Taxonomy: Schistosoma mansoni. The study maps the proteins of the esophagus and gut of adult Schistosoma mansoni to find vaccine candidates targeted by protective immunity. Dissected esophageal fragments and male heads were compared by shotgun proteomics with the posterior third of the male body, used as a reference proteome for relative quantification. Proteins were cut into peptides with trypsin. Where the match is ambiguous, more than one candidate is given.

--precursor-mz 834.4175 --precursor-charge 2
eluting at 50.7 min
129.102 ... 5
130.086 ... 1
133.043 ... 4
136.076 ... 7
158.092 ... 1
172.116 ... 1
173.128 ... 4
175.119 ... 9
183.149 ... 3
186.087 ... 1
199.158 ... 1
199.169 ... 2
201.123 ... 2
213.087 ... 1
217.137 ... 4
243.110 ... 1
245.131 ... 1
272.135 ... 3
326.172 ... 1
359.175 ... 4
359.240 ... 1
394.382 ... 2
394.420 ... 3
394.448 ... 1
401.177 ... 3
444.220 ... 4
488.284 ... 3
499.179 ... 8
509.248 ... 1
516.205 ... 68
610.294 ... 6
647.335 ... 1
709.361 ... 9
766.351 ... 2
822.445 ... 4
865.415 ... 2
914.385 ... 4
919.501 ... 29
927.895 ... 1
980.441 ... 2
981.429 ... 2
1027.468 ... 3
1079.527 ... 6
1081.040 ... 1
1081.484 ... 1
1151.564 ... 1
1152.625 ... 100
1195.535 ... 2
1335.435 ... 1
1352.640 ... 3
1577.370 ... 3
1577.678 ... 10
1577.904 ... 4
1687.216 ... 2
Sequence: RDEDPPELVEEAIR (confidence 0.90)
Theoretical neutral mass: 1666.8162 Da | Explained intensity: 57% | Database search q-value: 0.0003 | Neutral mass: 1666.820 Da
Peaks accounted for: y1-NH3 (158.09); y1 (175.12); internal DP (213.09); b2 (272.14); y3 (359.24); b3 (401.18); y4 (488.28); b4-NH3 (499.18); b4 (516.21); y10 (1152.63)